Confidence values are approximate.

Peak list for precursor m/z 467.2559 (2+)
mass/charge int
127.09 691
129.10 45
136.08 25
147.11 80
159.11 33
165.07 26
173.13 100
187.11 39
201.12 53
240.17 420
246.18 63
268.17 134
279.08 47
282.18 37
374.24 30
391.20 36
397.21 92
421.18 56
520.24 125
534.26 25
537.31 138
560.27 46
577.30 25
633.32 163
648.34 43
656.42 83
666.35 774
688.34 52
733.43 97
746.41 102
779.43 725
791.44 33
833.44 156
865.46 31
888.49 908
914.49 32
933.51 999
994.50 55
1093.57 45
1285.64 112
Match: VSLIESER as its M+1 isotope, good
PTMs: none
Chemical formula: C39H69N11O15
Calculated mass: 931.4975 Da
Source protein: Pyrophosphate--fructose 6-phosphate 1-phosphotransferase (PFK1, A0A1B4Z3F8)
Residues the ladder does not order: S6-R8
Assignments:
a2	159.11
b2	187.11
b3-H2O	282.18
y3	391.20
y4	520.24
y5	633.32
y6	746.41
y7	833.44

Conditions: Species sampled: Diplonema papillatum. The sample: strain: ATCC 50162; material: cells; medium: ocean salt medium with 1% horse serum and 0.04% yeast extract; time: late exponential phase. Protein cleavage by trypsin. Mass spectrometer: LTQ Orbitrap Elite. Fragment m/z values are singly charged equivalents where a charge could be assigned, and as recorded otherwise.